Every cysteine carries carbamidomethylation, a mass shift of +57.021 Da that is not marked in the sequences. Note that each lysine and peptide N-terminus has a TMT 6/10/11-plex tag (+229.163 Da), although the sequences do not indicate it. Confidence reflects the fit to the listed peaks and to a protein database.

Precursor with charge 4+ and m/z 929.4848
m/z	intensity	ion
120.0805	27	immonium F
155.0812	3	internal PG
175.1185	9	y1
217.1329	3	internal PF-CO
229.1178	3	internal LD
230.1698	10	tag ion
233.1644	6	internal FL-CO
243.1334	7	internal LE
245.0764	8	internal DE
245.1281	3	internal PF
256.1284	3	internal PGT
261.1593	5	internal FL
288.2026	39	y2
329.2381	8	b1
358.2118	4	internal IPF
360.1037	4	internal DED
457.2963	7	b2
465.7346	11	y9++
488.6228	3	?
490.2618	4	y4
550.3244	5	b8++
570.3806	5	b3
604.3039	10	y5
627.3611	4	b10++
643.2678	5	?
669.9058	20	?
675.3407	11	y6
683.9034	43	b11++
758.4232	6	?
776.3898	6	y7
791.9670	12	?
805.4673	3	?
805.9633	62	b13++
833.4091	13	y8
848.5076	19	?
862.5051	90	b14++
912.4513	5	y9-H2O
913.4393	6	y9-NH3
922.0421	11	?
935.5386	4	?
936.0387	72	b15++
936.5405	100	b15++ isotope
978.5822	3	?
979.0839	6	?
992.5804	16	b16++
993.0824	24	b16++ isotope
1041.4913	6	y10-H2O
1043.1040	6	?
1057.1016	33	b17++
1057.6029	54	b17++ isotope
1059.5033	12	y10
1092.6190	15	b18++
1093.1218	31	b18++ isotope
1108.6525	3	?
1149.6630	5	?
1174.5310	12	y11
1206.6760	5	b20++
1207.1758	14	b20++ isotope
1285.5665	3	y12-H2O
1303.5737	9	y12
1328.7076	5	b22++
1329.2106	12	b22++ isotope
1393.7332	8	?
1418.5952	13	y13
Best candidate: VQLSQGTRPGIPFLFLEALDEDEPGTANSDLR - high
Mods: only the fixed ones
Chemical formula: C161[13C]4H261N42[15N]O54
Precursor mass error: -0.1 ppm
Share of listed intensity explained: 88%
Cleavages seen: 24 of 31
Protein: Cadherin domain-containing protein (CDH16, A0ABI7W4K3)
Species: Felis catus
Neutral mass: 3713.910 Da
Order not shown by the fragments: S4-R8, P9-G10, P12-F13, S29-D30

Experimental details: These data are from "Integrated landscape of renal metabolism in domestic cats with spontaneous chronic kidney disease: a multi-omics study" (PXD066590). The sample is from Felis catus. Sample conditions: material: kidney medulla. Peptides were produced with trypsin as the protease. Instrument: Orbitrap Fusion Lumos.